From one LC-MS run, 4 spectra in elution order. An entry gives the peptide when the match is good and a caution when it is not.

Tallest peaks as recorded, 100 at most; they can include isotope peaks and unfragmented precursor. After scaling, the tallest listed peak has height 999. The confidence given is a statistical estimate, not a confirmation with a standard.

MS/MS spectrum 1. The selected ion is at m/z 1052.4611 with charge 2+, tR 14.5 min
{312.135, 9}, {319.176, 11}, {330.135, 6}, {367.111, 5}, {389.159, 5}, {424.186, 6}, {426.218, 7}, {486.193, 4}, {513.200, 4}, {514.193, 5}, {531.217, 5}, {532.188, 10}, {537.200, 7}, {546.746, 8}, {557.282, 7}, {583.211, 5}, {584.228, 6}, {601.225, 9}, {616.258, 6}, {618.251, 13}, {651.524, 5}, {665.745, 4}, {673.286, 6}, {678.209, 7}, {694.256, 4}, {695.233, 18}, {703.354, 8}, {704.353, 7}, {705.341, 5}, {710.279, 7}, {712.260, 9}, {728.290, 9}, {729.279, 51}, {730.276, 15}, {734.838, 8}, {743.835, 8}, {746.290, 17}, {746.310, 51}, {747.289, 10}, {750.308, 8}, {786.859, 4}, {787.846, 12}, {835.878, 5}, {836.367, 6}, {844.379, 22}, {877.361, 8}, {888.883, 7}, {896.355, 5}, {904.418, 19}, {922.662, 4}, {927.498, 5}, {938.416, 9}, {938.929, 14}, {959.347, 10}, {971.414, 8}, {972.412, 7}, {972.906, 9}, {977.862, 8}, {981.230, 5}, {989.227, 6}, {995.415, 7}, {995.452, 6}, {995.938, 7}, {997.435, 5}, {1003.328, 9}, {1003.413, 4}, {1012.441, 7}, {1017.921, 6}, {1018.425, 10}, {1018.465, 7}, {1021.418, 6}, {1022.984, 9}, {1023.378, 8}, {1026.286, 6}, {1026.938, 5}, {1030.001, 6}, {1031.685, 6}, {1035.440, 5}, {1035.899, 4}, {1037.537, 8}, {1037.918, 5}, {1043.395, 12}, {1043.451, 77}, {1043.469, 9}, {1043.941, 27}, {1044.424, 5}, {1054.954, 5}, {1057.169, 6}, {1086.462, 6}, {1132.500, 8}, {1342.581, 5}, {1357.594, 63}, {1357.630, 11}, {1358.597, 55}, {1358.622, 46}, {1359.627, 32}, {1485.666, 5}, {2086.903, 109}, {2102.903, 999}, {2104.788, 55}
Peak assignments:
m/z 312.135: b3-18
m/z 319.176: y3
m/z 513.200: b5-18
m/z 514.193: b5-17
m/z 531.217: b5
m/z 557.282: y5-18
m/z 601.225: b6-17
m/z 618.251: b6
m/z 703.354: y6
m/z 704.353: y6 13C
m/z 728.290: b7-18
m/z 729.279: b7-17
m/z 730.276: b7-17 13C
m/z 734.838: y13-18(2+)
m/z 743.835: y13(2+)
m/z 746.310: b7
m/z 835.878: y15-17(2+)
m/z 844.379: y15(2+)
m/z 904.418: y8
m/z 938.416: y17(2+)
m/z 995.452: y18(2+)
m/z 1018.465: y9
m/z 1043.451: parent-18(2+)
m/z 1086.462: b10
m/z 1132.500: y10
m/z 1358.622: y12
m/z 1359.627: y12 13C
Proposed peptides:
  NNTSNSQPQ(+0.98)NNSNQQQSGR - less likely
  NNTSNSQPQNN(+0.98)SNQQQSGR - less likely
  NNTSNSQPQN(+0.98)NSNQQQSGR - less likely
  NNTSNSQPQNNSNQQQSGR isolated at M+1 - less likely

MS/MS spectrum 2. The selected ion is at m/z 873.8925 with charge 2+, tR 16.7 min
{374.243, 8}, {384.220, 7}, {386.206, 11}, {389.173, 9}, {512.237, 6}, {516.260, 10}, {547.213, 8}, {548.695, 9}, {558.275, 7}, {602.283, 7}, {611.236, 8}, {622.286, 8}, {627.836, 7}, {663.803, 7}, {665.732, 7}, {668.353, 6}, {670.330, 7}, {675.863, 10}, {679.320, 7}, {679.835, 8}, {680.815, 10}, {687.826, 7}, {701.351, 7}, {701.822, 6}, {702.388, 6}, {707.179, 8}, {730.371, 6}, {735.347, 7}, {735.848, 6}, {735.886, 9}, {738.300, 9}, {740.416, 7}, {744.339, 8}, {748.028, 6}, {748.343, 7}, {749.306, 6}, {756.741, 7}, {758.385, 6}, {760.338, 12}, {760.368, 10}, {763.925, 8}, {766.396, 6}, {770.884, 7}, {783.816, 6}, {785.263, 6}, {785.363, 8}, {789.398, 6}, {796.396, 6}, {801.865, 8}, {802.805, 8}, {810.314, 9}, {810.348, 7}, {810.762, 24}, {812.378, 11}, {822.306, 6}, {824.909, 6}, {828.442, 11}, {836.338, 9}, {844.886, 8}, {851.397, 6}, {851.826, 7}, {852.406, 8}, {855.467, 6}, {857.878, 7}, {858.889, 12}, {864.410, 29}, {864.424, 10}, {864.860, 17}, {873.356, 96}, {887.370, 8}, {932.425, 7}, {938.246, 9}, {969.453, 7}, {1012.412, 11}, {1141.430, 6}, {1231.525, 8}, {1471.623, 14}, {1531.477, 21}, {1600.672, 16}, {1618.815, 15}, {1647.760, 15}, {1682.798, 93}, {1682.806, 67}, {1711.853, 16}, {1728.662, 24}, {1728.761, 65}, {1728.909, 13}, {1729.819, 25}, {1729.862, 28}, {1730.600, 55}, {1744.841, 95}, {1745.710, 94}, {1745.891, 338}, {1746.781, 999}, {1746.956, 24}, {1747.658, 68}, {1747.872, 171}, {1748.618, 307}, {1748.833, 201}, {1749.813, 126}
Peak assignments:
m/z 516.260: b4
m/z 622.286: y5
m/z 735.347: y12-18(2+)
m/z 735.848: y12-18(2+) 13C
m/z 744.339: y12(2+)
m/z 760.338: b6
m/z 969.453: y8-18
m/z 1012.412: b8
m/z 1231.525: y10
m/z 1471.623: b12
m/z 1600.672: b13
m/z 1746.781: parent
Proposed peptides:
  MQQKEDDHLAQM(+15.99)Q(+0.98)K - less likely
  MQQKEDDHLAQ(+0.98)M(+15.99)QK - less likely
The fragments leave the site open.

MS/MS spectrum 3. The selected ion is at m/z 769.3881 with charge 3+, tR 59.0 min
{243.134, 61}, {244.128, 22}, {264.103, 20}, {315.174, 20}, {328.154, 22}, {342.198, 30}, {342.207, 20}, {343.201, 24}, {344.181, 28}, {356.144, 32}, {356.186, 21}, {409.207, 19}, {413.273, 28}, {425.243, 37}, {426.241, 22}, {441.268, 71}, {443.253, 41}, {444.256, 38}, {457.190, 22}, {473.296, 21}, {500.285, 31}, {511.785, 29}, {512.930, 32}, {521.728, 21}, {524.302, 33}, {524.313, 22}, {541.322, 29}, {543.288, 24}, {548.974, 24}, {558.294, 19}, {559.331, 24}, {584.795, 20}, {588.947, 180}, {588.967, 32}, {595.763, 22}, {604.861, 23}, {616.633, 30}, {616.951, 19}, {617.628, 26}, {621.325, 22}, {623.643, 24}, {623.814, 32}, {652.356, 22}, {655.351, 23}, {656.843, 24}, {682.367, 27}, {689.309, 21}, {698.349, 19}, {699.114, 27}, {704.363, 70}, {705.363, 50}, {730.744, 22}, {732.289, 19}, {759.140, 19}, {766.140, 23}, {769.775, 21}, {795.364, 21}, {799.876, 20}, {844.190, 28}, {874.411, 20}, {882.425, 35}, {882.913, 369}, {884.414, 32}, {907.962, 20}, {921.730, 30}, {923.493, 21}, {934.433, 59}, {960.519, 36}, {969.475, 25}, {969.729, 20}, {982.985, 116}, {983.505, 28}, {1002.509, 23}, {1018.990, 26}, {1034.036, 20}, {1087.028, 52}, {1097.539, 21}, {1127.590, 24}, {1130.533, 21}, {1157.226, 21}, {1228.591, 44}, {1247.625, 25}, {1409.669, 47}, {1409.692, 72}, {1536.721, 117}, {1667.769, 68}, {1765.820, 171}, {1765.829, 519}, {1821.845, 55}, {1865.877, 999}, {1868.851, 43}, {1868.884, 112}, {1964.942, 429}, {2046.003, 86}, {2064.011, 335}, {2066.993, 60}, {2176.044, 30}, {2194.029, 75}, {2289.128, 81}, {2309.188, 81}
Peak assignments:
m/z 243.134: b2
m/z 342.198: b3
m/z 356.144: PEE internal
m/z 413.273: a4
m/z 441.268: b4
m/z 457.190: TPEE internal
m/z 524.313: b5-18
m/z 541.322: y4-18
m/z 558.294: y10(2+)
m/z 559.331: y4
m/z 623.814: y11(2+)
m/z 874.411: y15-17(2+)
m/z 882.913: y15(2+)
m/z 982.985: y17(2+)
m/z 1228.591: y11-18
m/z 1409.692: y12
m/z 1667.769: y14
m/z 1865.877: y16
m/z 1964.942: y17
m/z 2046.003: y18-18
m/z 2064.011: y18
m/z 2176.044: y19-17
Proposed peptides:
  LEVVTPEEYMGDIVGDLN(+0.98)RR - highly likely
Calculated mass: 2305.1260 Da
Error: +7.1 ppm
Bonds covered: 9 of 19
Source protein: Elongation factor G (fusA, A0A3M7LG00)
Residues: 620-639
Order taken from the database: L1-E2, G11-D16, L17-R20

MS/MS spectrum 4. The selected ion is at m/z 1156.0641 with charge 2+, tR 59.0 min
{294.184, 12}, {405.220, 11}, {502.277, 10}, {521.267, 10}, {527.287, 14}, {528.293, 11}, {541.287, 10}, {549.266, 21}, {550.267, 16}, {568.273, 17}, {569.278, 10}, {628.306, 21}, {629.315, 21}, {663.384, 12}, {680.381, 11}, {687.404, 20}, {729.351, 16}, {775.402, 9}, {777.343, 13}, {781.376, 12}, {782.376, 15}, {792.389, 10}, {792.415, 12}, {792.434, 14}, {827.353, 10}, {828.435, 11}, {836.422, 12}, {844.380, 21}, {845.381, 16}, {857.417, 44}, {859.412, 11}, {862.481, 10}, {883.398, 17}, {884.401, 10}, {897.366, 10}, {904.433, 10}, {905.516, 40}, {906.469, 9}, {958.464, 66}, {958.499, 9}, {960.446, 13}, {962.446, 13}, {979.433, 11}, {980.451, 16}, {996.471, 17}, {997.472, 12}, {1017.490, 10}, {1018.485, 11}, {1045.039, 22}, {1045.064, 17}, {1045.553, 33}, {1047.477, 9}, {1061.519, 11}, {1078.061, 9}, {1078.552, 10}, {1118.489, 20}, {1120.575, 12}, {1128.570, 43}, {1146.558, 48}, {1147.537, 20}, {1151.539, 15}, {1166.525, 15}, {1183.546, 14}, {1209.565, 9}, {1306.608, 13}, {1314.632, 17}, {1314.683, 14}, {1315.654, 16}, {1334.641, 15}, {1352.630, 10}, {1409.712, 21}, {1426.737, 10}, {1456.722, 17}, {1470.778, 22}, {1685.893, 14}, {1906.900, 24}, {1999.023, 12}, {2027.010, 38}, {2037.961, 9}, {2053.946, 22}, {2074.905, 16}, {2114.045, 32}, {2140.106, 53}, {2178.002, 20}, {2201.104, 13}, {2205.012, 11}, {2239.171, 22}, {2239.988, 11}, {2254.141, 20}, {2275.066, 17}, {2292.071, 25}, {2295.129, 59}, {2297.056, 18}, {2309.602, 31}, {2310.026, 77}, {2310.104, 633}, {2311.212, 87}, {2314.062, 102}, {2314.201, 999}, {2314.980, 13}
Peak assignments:
m/z 294.184: y2
m/z 405.220: b4
m/z 568.273: b5
m/z 569.278: b5 13C
m/z 628.306: y6
m/z 729.351: y7
m/z 782.376: y8-18
m/z 857.417: y9
m/z 958.464: y10
m/z 979.433: b9-18
m/z 980.451: b9-17
m/z 1018.485: y19-18(2+)
m/z 1128.570: y12
m/z 1147.537: parent-17(2+)
m/z 1166.525: b10-17
m/z 1183.546: b10
m/z 1314.632: y13
m/z 1409.712: y14-18
m/z 1906.900: y18
m/z 2053.946: y19
Proposed peptides:
  GSIFYN(+0.98)NSLWAVTGATGGGYFK - less likely
  GSIFYNN(+0.98)SLWAVTGATGGGYFK - less likely
  GSIFYNNSLWAVTGATGGGYFK isolated at M+1 - less likely

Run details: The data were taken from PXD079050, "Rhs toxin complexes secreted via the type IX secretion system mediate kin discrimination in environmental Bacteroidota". The analysed material came from Chryseobacterium nematophagum. Conditions of this sample: material: culture supernatant (secreted proteins); time: overnight culture; extract: TCA precipitation. Cleavage enzyme: trypsin. Instrument | timsTOF HT.